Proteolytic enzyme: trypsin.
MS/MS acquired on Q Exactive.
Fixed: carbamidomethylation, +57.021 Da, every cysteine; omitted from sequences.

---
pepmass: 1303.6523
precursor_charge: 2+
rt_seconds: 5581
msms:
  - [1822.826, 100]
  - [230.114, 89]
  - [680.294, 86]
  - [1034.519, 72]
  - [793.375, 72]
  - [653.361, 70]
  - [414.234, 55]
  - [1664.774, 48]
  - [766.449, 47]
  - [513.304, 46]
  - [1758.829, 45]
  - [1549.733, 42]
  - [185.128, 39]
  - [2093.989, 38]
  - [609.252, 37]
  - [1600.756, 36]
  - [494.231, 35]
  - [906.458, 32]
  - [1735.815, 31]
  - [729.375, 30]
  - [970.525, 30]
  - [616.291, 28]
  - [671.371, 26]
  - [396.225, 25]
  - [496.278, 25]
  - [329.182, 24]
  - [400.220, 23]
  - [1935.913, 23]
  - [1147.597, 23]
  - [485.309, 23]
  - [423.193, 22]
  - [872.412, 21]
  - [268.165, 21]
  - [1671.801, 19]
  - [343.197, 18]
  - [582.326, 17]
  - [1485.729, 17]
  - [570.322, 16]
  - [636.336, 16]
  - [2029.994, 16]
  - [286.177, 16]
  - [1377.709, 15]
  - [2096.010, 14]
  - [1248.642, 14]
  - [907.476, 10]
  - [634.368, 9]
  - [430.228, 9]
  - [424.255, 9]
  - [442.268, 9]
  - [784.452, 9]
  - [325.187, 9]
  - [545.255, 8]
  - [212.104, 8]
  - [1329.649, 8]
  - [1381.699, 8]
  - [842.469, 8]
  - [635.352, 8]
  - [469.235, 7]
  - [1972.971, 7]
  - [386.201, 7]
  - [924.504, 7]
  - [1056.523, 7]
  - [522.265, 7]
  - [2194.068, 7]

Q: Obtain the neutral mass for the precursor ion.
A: Computed: 2605.290 Da. Method: (m/z − 1.00728) × 2.

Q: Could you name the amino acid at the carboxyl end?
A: Lysine, K.

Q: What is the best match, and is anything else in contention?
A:
- AITQVGTISAN(deam)GDETIGAIIADAM(ox)EK 99%

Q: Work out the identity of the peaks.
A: 423.193 y(3) +M(ox)EK, 494.231 y(4) +A, 609.252 y(5) +D, 680.294 y(6) +A, 793.375 y(7) +I, 906.458 y(8) +I, 1034.519 y(10) +GA, 1147.597 y(11) +I, 1248.642 y(12) +T, 1377.709 y(13) +E, 1549.733 y(15) +GD, 1664.774 y(16) +N(deam), 1735.815 y(17) +A, 1822.826 y(18) +S, 1935.913 y(19) +I, 2093.989 y(21) +GT, 185.128 b(2) +AI, 286.177 b(3) +T, 414.234 b(4) +Q, 513.304 b(5) +V, 570.322 b(6) +G, 671.371 b(7) +T, 784.452 b(8) +I, 430.228 y(4)-CH4SO, 545.255 y(5)-CH4SO, 616.291 y(6)-CH4SO, 729.375 y(7)-CH4SO, 970.525 y(10)-CH4SO, 1671.801 y(17)-CH4SO, 1758.829 y(18)-CH4SO, 1972.971 y(20)-CH4SO, 2029.994 y(21)-CH4SO, 268.165 b(3)-H2O, 396.225 b(4)-H2O, 496.278 b(5)-NH3, 653.361 b(7)-H2O, 766.449 b(8)-H2O, 924.504 b(10)-H2O, 2096.010 b(22)-NH3, 485.309 a(5), 212.104 int. TQ-H2O, 230.114 int. TQ, 325.187 int. ITQ-H2O, 329.182 int. TQV, 343.197 int. ITQ, 386.201 int. TQVG, 442.268 int. ITQV